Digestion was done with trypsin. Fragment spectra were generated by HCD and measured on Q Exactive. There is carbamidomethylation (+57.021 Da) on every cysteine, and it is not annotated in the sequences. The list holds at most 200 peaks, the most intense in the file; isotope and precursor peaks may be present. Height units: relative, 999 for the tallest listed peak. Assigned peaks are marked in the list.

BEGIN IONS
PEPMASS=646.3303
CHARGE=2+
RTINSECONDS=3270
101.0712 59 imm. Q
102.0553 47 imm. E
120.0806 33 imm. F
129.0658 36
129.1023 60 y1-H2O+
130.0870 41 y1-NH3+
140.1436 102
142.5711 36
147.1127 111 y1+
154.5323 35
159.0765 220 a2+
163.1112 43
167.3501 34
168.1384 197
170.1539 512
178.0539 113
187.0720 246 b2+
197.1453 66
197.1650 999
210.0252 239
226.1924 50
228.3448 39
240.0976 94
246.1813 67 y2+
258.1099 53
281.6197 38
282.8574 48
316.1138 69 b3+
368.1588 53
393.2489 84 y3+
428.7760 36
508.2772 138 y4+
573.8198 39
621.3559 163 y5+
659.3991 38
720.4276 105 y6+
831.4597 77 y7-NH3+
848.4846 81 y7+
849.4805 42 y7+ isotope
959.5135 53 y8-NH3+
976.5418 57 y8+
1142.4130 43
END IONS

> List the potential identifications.
#1 DAEQQVLDFVK | confident, 99%

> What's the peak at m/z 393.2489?
At m/z 393.2489: y3+, corresponding to the last 3 residues (FVK), charge 1+.